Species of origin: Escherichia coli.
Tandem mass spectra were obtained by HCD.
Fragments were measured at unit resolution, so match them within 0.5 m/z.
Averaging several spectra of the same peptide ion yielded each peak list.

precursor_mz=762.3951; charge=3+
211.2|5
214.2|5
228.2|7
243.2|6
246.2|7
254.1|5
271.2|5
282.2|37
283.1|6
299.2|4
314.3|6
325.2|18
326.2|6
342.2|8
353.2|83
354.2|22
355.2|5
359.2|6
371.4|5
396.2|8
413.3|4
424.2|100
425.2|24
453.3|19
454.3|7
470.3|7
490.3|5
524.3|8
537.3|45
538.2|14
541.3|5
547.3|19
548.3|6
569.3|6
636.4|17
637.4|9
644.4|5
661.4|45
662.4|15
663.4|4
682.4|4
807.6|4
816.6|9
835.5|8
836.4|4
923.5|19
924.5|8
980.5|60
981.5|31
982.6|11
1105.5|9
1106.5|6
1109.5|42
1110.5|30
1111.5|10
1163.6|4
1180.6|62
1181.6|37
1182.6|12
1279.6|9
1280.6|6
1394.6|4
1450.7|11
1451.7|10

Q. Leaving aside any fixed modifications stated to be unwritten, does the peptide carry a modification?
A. Yes. On the peptide: cyclisation to pyroglutamate on Q1.

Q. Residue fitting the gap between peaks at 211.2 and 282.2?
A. The match is alanine (A): gap 71.0, residue mass 71.0.

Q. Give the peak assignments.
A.
  424.2 b5
  353.2 b4
  1180.6 y11
  980.5 y9
  661.4 y6
  537.3 b6
  1109.5 y10
  1181.6 y11 isotope
  282.2 b3
  981.5 y9 isotope
  1110.5 y10 isotope
  425.2 b5 isotope
  354.2 b4 isotope
  923.5 y8
  547.3 y5
  325.2 a4
  636.4 b7
  662.4 y6 isotope
  538.2 b6 isotope
  1450.7 y14
  1451.7 y14 isotope
  1279.6 y12
  816.6 y16-H2O 2+
  637.4 b7 isotope
  1105.5 b12
  342.2 y3-NH3
  924.5 y8 isotope
  835.5 b9
  396.2 a5
  246.2 y2
  228.2 y2-H2O
  359.2 y3
  548.3 y5 isotope
  1106.5 b12 isotope
  1280.6 y12 isotope
  211.2 b2
  254.1 a3
  490.3 y4
  836.4 b9 isotope
  807.6 a9
  1163.6 y11-NH3

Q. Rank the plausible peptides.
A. Q[-17.0265]VAAALVQAGNVAEGYVNGMLAR
Chance of being right: 0.99

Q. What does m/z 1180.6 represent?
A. The annotation at m/z 1180.6 is y11, which stands for the last 11 residues (AEGYVNGMLAR), charge 1+.